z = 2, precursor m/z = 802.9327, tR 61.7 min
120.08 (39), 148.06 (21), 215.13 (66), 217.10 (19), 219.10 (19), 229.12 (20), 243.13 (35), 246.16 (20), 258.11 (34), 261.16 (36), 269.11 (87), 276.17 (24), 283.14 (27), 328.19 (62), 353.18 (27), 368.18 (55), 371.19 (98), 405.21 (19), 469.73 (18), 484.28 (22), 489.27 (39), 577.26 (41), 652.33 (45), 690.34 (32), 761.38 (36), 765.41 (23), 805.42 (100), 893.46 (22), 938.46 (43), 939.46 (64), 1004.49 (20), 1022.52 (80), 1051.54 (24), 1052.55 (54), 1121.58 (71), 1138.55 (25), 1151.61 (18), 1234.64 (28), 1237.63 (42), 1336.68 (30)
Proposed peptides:
#1 IEQLVEQLYDINK	very strong
Precursor error: +3.2 ppm
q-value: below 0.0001
Protein match: RNA polymerase sigma factor RpoD (rpoD, Q57C32)
Taxon: Brucella abortus
Neutral mass: 1603.851 Da
Order not shown by the fragments: I1-E2, E6-Q7, D10-I11, N12-K13
Peaks accounted for:
243.13: b2
261.16: y2
353.18: b3-H2O
371.19: b3
484.28: b4
489.27: y4
652.33: y5
765.41: y6
1022.52: y8
1121.58: y9
Probably mixed in: MHVVAFDPFLSDAR (2+, m/z 802.90): y2 246.16, b2 269.11, b3 368.18, y7 805.42, y10 1138.55, y11 1237.63, y12 1336.68

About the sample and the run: Organism(s): Brucella abortus. Sample details: strain: 104-M; material: cells. Peptides were generated by digestion with trypsin. Source instrument: Q Exactive.